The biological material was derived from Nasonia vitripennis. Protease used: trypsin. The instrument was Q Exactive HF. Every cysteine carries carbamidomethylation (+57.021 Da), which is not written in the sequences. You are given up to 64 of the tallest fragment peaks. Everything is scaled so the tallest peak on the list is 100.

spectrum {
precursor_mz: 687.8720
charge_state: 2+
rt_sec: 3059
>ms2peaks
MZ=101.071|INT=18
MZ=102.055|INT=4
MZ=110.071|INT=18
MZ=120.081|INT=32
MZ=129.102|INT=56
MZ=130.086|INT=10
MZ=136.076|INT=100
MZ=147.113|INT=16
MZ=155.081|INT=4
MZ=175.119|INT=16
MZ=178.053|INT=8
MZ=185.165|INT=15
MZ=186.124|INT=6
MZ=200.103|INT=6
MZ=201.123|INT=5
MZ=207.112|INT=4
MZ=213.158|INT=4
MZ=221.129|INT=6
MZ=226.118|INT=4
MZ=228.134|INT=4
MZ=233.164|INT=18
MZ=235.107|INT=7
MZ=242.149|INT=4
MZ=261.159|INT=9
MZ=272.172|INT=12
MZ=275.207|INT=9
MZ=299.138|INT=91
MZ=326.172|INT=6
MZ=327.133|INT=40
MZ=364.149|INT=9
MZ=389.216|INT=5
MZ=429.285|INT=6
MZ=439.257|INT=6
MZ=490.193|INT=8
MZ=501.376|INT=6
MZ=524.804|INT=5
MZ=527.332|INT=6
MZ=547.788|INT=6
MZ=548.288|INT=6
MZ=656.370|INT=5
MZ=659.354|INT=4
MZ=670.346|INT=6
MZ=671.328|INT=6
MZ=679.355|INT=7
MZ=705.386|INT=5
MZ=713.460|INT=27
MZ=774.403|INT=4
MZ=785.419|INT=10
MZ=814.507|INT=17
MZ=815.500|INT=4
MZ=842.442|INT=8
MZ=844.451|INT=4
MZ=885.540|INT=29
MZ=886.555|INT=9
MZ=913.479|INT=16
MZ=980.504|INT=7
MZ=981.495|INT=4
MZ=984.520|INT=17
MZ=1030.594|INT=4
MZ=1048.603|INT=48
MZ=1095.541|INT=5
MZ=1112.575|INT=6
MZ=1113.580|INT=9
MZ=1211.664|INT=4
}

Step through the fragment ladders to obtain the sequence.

The neutral mass is 1373.729 Da for the 2+ precursor at m/z 687.8720.

The y ions, taken from the C-terminus, build up from water plus a proton (19.018):
y1 147.113: +128.095 = K
y2 275.207: +128.094 = K
y4 501.376: +226.169 = possibly L/I + L/I
y6 713.460: +212.084 = a gap, perhaps D + P
y7 814.507: +101.047 = T
y8 885.540: +71.033 = A
y9 1048.603: +163.063 = Y
y10 1211.664: +163.061 = Y
Subtract the last y ion from the whole peptide (MH+): 163.07 = Y

Series: b; read from: N-terminus; start: a proton (1.007):
b2 327.133: +326.126 = possibly Y + Y
b3 490.193: +163.060 = Y

That gives YYYAT[212.084][226.169]KK; these steps do not settle the rest.

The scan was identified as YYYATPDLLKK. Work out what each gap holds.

- PD: calculated 212.080, observed 212.084
- LL: calculated 226.168, observed 226.169
The whole peptide comes to 1373.723 Da, against 1373.729 measured.

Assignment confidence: 0.99
Marked peaks: 147.113 [y1 +K] | 275.207 [y2 +K] | 501.376 [y4 +LL] | 713.460 [y6 +PD] | 814.507 [y7 +T] | 885.540 [y8 +A] | 1048.603 [y9 +Y] | 524.804 [y9^2] | 1211.664 [y10 +Y] | 327.133 [b2 +YY] | 490.193 [b3 +Y] | 129.102 [y1-H2O] | 130.086 [y1-NH3] | 1030.594 [y9-H2O] | 299.138 [a2] | 679.355 [parent-NH3^2] | 207.112 [YA-CO internal] | 235.107 [YA internal] | 326.172 [PDL internal] | 439.257 [PDLL internal] | 136.076 [imm Y]